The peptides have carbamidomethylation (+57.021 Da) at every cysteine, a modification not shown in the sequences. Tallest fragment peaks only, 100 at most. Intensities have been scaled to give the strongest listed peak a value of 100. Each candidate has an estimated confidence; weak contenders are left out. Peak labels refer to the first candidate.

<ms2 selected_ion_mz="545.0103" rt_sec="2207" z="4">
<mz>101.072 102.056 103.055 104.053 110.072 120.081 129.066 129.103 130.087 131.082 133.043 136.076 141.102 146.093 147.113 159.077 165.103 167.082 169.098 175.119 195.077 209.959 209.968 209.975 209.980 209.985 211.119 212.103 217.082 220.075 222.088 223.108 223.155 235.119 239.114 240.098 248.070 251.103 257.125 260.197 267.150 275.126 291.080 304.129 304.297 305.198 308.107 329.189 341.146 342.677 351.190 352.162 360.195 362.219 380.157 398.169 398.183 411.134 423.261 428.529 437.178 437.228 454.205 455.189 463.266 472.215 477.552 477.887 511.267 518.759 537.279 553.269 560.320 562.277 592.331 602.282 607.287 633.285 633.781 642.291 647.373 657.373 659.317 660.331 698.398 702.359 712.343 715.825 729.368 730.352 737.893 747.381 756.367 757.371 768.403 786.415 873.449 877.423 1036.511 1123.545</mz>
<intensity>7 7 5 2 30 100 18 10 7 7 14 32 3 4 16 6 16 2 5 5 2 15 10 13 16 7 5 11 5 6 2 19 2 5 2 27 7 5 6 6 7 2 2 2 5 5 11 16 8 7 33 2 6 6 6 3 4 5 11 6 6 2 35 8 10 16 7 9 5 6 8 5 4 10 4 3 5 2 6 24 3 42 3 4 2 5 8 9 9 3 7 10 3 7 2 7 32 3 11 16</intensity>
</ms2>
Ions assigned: imm E (102.056); imm H (110.072); imm F (120.081); y_1-H2O+ (129.103); y_1-NH3+ (130.087); imm C(cam) (133.043); imm Y (136.076); y_1+ (147.113); int. SE (217.082); int. CS-CO (220.075); int. SY-CO (223.108); int. PH (235.119); int. CS (248.070); int. SY (251.103); y_2+ (260.197); int. FC (308.107); y_5++ (329.189); int. PHY (398.183); int. CSY (411.134); y_3+ (423.261); y_10+++ (428.529); y_7++ (437.228); y_11+++ (477.552); y_11+++ 13C (477.887); int. PHYI (511.267); y_8++ (518.759); y_9-H2O++ (553.269); y_4+ (560.320); y_9++ (562.277); y_10-H2O++ (633.285); y_10-NH3++ (633.781); y_10++ (642.291); y_5+ (657.373); y_11++ (715.825); y_6-H2O+ (768.403); y_6+ (786.415); y_7+ (873.449); y_8+ (1036.511); y_9+ (1123.545)
Ranking: {"[Carbamyl]-HYKKFFCSYSEPHYIK": 0.90}
Mods: carbamylation on the N-terminus | Chemical formula: C103H141N25O26S | Calculated mass: 2176.0200 Da | Explained intensity: 53% | Source protein: AP-4 complex subunit beta-1 (AP4B1, Q9Y6B7) | Measured neutral mass: 2176.012 Da

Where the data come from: This one is from Homo sapiens. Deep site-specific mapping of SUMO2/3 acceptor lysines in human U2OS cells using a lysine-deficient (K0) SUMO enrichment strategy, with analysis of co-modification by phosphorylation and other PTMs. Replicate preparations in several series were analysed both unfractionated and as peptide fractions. Recorded for this sample: strain: U2OS; material: cells; method: Q Exactive HF; fraction: F4. MS/MS fragmentation: HCD.